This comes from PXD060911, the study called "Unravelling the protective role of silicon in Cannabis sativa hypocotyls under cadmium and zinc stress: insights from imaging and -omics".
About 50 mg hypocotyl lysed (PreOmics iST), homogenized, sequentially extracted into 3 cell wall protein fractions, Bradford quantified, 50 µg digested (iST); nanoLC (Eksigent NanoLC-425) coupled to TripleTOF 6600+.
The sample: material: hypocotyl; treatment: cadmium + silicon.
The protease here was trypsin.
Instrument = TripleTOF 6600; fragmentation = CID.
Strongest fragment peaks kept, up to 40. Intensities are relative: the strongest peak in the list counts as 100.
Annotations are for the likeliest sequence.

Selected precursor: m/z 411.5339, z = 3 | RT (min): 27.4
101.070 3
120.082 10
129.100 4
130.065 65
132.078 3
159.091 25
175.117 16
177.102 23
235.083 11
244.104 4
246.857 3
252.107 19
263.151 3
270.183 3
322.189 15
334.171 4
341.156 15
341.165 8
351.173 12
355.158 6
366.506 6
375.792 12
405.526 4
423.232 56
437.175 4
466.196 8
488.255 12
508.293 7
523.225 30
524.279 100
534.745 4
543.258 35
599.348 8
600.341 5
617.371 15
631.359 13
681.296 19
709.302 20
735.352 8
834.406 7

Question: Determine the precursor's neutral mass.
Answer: With 1.00728 as the proton mass, (m/z − 1.00728) × 3 = 1231.580 Da.

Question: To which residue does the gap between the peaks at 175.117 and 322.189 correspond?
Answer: The gap comes to 147.072. The residue that fits is phenylalanine (F), residue mass 147.068.

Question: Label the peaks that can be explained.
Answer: 120.082 = immonium F, 159.091 = immonium W, 175.117 = y1, 235.083 = b2-NH3, 244.104 = GW internal, 252.107 = b2, 322.189 = y2, 351.173 = b3, 355.158 = b6++, 405.526 = precursor-H2O+++, 423.232 = y3, 466.196 = b4, 523.225 = b5, 524.279 = y4, 709.302 = b6

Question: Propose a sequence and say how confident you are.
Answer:
#1 NHVDGWTTFR (secure, 99%)

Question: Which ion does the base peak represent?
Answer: m/z 524.279 is due to y4, that is, the last 4 residues (TTFR), charge 1+.

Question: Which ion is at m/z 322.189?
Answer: The peak at m/z 322.189 is the ion y2, which here means the last 2 residues (FR), charge 1+.

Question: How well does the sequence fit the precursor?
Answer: The calculated m/z is 411.5317, so the error is +5.2 ppm.